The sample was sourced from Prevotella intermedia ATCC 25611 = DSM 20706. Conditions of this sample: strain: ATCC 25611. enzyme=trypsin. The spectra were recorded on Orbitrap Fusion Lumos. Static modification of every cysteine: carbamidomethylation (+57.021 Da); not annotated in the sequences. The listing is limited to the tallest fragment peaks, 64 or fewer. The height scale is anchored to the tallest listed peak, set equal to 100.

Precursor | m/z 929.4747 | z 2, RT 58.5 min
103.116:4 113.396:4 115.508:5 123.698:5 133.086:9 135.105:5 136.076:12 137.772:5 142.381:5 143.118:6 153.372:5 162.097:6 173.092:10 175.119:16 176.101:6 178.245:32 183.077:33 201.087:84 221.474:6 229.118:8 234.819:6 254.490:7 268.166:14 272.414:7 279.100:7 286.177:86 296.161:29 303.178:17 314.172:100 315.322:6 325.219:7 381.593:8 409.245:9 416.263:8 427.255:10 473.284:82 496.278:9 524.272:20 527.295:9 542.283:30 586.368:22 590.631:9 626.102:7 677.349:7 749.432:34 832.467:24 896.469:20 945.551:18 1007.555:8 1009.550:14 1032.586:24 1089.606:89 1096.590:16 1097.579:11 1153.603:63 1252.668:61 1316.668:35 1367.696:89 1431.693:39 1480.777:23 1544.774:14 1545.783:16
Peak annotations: y1 175.119, y2 303.178, y3 416.263, y4 473.284, y5 586.368, y6 749.432, y7 896.469, y8 1009.550, y9 1096.590, y10 1153.603, y11 1316.668, y12 1431.693, y13 1544.774, b2 201.087, b3 314.172, b4 427.255, b5 542.283, y7-CH4SO 832.467, y8-CH4SO 945.551, y9-CH4SO 1032.586, y10-CH4SO 1089.606, y11-CH4SO 1252.668, y12-CH4SO 1367.696, y13-CH4SO 1480.777, b2-H2O 183.077, b3-H2O 296.161, b4-H2O 409.245, b5-H2O 524.272, a2 173.092, a3 286.177, ID internal 229.118, DY internal 279.100, immonium Y 136.076, y13 13C 1545.783
ID: (ac)-TGIIDYGSLM(ox)YLGLQR (70%)
Neutral mass: 1856.935 Da